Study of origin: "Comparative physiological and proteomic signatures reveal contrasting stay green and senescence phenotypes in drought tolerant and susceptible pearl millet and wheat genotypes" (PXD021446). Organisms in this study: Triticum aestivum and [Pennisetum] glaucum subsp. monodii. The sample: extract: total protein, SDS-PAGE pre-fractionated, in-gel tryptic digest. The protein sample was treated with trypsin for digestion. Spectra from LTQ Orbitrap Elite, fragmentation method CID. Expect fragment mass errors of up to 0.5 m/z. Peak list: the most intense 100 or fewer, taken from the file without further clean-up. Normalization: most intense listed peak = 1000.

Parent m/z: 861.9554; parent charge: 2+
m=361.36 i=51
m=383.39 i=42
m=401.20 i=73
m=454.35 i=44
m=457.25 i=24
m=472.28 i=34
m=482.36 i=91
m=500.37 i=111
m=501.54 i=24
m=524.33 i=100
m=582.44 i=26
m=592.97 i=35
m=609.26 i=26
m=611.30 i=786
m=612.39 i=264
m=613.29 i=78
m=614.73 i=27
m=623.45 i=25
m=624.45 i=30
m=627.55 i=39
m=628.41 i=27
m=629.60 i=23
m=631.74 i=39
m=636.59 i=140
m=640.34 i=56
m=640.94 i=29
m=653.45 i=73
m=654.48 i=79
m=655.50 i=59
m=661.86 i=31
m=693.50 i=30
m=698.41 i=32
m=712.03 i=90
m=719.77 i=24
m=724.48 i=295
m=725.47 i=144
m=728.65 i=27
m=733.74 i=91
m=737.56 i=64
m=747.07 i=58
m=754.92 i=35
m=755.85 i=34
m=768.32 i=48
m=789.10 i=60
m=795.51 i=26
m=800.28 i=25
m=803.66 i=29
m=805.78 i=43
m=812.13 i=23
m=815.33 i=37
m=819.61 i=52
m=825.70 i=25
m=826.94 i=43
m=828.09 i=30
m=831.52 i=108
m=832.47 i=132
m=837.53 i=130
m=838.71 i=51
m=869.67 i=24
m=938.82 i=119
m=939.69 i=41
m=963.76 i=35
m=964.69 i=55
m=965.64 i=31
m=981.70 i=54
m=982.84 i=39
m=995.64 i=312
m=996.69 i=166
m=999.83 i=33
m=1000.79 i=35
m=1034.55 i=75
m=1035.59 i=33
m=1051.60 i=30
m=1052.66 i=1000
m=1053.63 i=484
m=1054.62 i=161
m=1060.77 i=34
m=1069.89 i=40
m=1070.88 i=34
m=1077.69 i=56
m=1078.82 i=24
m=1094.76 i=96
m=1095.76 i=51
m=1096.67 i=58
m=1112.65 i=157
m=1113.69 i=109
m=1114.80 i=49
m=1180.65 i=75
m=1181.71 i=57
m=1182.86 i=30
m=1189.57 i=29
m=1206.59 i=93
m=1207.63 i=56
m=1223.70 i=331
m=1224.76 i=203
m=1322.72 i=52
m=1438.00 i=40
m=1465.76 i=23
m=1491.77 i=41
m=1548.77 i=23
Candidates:
- TLADVK[Carbamyl]GGTLISYEGR (0.90)
Mods: carbamylation on K6
Molecular formula: C74H123N21O26
Precursor mass error: +0.8 ppm
Share of listed intensity explained: 62%
Bond coverage: 9 of 15
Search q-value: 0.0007
Precursor neutral mass: 1721.896 Da
Order not fixed by the main ion series: T1-D4, G8-T9, E14-R16
What each peak is: 361.36 -> y3; 524.33 -> y4; 611.30 -> y5; 724.48 -> y6; 837.53 -> y7; 995.64 -> y9; 1052.66 -> y10; 1223.70 -> y11; 1322.72 -> y12; 401.20 -> b4; 500.37 -> b5; 1112.65 -> b11; 819.61 -> y7-18; 1034.55 -> y10-18; 482.36 -> b5-18; 653.45 -> b6-18; 654.48 -> b6-17; 981.70 -> b10-18; 1094.76 -> b11-18; 472.28 -> a5; 501.54 -> b5 isotope; 612.39 -> y5 isotope; 725.47 -> y6 isotope; 838.71 -> y7 isotope; 982.84 -> b10-18 isotope; 996.69 -> y9 isotope; 1053.63 -> y10 isotope; 1113.69 -> b11 isotope; 1224.76 -> y11 isotope